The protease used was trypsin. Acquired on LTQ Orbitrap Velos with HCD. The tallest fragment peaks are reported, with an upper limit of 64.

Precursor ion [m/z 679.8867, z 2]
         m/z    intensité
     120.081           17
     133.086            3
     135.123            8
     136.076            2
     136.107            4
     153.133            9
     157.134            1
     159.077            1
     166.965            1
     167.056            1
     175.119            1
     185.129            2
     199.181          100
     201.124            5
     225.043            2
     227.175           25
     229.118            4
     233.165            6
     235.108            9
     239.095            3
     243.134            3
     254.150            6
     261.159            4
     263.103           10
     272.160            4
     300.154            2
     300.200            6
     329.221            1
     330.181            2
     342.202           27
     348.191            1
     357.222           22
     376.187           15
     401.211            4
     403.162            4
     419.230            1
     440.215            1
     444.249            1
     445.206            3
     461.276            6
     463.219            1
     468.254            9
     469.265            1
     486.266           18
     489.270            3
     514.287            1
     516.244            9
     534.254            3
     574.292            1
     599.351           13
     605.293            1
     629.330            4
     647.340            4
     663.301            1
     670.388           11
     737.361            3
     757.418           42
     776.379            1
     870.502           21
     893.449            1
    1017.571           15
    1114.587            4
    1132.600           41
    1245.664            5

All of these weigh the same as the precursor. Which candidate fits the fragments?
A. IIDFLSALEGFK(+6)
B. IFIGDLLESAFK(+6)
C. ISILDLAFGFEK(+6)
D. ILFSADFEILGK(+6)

Option A: IIDFLSALEGFK(+6).

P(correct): 99%
Peaks accounted for: 120.08 (immonium F), 135.12 (y1-H2O), 136.11 (y1-NH3), 153.13 (y1), 157.13 (int(AL-CO)), 159.08 (int(SA)), 185.13 (int(AL)), 199.18 (a2), 201.12 (int(LS)), 227.18 (b2), 229.12 (int(ID)), 233.17 (int(FL-CO)), 235.11 (int(DF-CO)), 243.13 (int(LE)), 254.15 (int(LSA-H2O)), 261.16 (int(FL)), 263.10 (int(DF)), 272.16 (int(LSA)), 300.15 (int(LEG)), 300.20 (y2), 330.18 (int(FLS-H2O)), 342.20 (b3), 348.19 (int(FLS)), 357.22 (y3), 376.19 (int(IDF)), 419.23 (int(FLSA)), 461.28 (a4), 463.22 (int(DFLS)), 468.25 (y4-H2O), 486.27 (y4), 489.27 (b4), 599.35 (y5), 670.39 (y6), 757.42 (y7), 870.50 (y8), 1017.57 (y9), 1114.59 (y10-H2O), 1132.60 (y10)